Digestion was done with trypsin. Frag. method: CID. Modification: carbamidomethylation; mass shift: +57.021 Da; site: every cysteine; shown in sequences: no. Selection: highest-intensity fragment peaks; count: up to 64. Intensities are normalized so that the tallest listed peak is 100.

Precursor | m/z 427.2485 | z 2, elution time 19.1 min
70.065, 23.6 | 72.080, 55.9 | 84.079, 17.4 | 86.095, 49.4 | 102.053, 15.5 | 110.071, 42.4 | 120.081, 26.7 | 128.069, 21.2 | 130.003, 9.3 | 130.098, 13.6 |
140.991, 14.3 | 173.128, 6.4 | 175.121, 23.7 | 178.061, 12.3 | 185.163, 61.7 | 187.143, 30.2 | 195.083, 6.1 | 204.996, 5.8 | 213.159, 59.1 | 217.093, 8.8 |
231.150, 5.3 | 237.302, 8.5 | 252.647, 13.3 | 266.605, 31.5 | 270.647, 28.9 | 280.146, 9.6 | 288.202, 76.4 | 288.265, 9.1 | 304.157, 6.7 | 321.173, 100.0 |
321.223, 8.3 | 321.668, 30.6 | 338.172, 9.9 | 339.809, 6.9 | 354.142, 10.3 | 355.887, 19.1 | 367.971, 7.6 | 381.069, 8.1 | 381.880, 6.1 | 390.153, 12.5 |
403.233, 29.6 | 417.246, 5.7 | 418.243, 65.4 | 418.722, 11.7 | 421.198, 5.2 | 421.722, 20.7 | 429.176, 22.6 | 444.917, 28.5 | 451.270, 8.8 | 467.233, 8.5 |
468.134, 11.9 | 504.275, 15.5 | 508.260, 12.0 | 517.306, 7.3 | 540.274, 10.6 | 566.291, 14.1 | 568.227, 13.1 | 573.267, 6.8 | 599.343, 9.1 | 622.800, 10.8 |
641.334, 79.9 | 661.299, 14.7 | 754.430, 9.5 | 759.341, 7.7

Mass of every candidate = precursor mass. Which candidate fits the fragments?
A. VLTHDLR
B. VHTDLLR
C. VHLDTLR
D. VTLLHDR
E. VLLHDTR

Answer: A
Matching b and y ions: 10 for A, 4 for B, 6 for C, 3 for D and 5 for E.

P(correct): 99%
Peaks accounted for:
72.08 → Imm-V
86.10 → Imm-L/I
110.07 → Imm-H
175.12 → y1+
185.16 → a2+
213.16 → b2+
270.65 → y4++
288.20 → y2+
321.17 → y5++
354.14 → int. THD
403.23 → y3+
418.24 → parent-H2O++
451.27 → b4+
566.29 → b5+
641.33 → y5+
754.43 → y6+